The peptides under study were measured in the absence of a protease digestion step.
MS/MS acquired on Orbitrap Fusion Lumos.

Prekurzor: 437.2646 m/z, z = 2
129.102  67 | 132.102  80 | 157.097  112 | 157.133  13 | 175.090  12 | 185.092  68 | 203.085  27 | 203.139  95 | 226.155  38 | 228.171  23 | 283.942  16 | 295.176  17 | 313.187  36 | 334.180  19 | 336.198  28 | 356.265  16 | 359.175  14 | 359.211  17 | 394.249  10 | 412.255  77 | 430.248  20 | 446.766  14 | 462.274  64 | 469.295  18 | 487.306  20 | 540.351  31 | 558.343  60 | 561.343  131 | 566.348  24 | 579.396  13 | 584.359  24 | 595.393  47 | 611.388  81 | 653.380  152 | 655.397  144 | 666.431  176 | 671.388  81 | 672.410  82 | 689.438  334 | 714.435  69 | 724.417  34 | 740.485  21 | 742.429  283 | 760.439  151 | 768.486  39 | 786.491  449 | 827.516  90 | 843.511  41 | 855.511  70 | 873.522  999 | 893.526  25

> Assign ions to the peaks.
m/z 132.102: y1
m/z 203.139: y2
m/z 334.180: y3
m/z 462.274: y4
m/z 561.343: y5
m/z 689.438: y6
m/z 786.491: y7
m/z 185.092: b2
m/z 313.187: b3
m/z 412.255: b4
m/z 540.351: b5
m/z 671.388: b6
m/z 336.198: b6^2
m/z 742.429: b7
m/z 672.410: y6-NH3
m/z 295.176: b3-H2O
m/z 394.249: b4-H2O
m/z 653.380: b6-H2O
m/z 724.417: b7-H2O
m/z 157.097: a2
m/z 714.435: a7
m/z 873.522: prec
m/z 175.090: int(MA-CO)
m/z 203.085: int(MA)
m/z 226.155: int(PK)
m/z 228.171: int(KV)
m/z 356.265: int(KVK)
m/z 359.211: int(VKM)
m/z 430.248: int(VKMA)
m/z 487.306: int(KVKM)
m/z 584.359: int(PKVKM)
m/z 655.397: int(PKVKMA)

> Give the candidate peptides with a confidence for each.
SPKVKMAL
Chance of being right: 99%
Other contenders: nothing close

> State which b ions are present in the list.
b2, b3, b4, b5, b6 and b7.